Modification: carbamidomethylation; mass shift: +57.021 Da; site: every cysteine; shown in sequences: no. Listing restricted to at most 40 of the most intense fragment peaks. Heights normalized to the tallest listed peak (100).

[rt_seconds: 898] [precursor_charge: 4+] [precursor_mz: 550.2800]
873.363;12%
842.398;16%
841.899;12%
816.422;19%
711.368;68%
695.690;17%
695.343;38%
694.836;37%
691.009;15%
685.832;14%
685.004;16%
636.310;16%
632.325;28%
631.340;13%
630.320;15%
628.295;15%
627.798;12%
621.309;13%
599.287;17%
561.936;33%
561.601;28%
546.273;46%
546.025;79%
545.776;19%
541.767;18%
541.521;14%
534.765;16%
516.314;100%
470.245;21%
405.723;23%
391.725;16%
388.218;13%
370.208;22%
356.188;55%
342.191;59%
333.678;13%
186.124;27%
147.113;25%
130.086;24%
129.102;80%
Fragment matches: 147.113 y1+ +K; 516.314 y5+; 631.340 y6+ +D; 816.422 y8+ +GQ; 630.320 y12++; 694.836 y13++ +E; 711.368 b5+; 356.188 b5++; 405.723 b6++ +V; 470.245 b7++ +E; 534.765 b8++ +E; 599.287 b9++ +E; 627.798 b10++ +G; 841.899 b14++; 561.601 b14+++; 129.102 y1-H2O+; 130.086 y1-NH3+; 621.309 y12-H2O++; 685.832 y13-H2O++; 545.776 p-H2O++++; 546.025 p-NH3++++; 186.124 internal GK; 370.208 internal PSGK; 546.273 p-NH3++++ isotope; 561.936 b14+++ isotope; 628.295 b10++ isotope; 695.343 y13++ isotope; 842.398 b14++ isotope
Rank 1: (+43.01)-NLRFHVEEEGKGQDPSGKK
Match probability: 0.99
Mods: carbamylation on the N-terminus
Chemical formula: C93H148N30O32
Calculated monoisotopic mass: 2197.0876 Da
Mass error: +1.5 ppm
Precursor neutral mass: 2197.091 Da
Order not fixed by the main ion series: N1-H5, G12-Q13, P15-K18

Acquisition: The sample was prepared from Homo sapiens. Peptide fragmentation: HCD.